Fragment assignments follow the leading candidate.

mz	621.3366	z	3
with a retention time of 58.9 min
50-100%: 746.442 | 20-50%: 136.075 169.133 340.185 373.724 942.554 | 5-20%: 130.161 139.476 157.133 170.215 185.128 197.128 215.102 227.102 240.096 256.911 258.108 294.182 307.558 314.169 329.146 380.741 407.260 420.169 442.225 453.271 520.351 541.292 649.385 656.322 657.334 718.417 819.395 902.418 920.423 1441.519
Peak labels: y2+ (294.182), y3+ (407.260), y4+ (520.351), y5+ (649.385), y6+ (746.442), y6++ (373.724), y8+ (942.554), b2+ (185.128), b3+ (314.169), b4+ (442.225), b5+ (541.292), b6+ (656.322), b7+ (819.395), b8+ (920.423), b8-H2O+ (902.418), a2+ (157.133), int(PV-CO) (169.133), int(PV) (197.128), int(VD) (215.102), int(PE) (227.102), int(EQ-H2O) (240.096), int(EQ) (258.108), int(AEQ) (329.146), int(PEI) (340.185), int(PEIL) (453.271), Imm-Y (136.075)
Proposed sequence: LAEQVDYTPVPEILFK 99%
Precursor mass error: +0.4 ppm
Share of listed intensity explained: 88%
Cleavages seen: 12 of 15
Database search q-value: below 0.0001
Source protein: Ubiquitin carboxyl-terminal hydrolase (usp-4, V6CJY2)
Organism: Caenorhabditis elegans

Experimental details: In terms of species, the sample is from Caenorhabditis elegans. Conditions of this sample: material: embryos; treatment: heat stress (26 °C); extract: GFP-Trap immunoprecipitation. Proteolytic enzyme: trypsin. The peptide ions were fragmented by HCD; the mass spectrometer was Orbitrap Exploris 480.